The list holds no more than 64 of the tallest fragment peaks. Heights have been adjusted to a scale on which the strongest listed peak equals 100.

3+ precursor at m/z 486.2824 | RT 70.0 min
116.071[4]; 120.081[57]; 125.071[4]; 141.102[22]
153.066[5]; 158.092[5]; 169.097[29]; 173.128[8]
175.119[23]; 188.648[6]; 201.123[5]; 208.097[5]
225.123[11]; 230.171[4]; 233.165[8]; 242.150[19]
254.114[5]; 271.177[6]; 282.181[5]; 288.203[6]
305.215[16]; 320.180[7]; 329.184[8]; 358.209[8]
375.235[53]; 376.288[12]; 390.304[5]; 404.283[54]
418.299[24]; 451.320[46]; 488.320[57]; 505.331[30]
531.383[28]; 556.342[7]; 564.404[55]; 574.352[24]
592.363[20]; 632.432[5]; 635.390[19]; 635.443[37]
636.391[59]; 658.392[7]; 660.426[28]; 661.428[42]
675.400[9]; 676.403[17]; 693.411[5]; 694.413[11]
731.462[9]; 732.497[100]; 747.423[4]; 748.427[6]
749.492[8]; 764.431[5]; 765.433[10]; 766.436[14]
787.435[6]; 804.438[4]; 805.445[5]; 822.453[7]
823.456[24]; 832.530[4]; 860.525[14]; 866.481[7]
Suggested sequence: (+304.21)-VTSTEFISLR
Match confidence: 99%
Modifications: a TMTpro tag on the N-terminus
Formula: C59[13C]7H110N14[15N]2O20
Calculated monoisotopic mass: 1455.8258 Da
Precursor error: -0.3 ppm
Organism: Rattus norvegicus
Stretches of unproven order: none
Assignments:
120.081 F immonium
488.320 y4
404.283 b1
375.235 y3
505.331 b2
574.352 b3-H2O
175.119 y1
592.363 b3
635.390 y5
305.215 intact tag
376.288 a1
675.400 b4-H2O
358.209 y3-NH3
822.453 b5
271.177 y2-NH3
288.203 y2
158.092 y1-NH3
764.431 y6
693.411 b4
804.438 b5-H2O

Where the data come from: Organism of origin: Rattus norvegicus. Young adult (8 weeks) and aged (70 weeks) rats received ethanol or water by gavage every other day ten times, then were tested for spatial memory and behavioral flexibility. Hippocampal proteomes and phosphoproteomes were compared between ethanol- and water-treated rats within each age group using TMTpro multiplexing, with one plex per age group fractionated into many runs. Recorded for this sample: material: hippocampus; time: aged (70 weeks old at start); tmt mix: ethanol gavage and water gavage rats; fraction: 6. The peptides result from digestion with trypsin. Spectra from Q Exactive HF.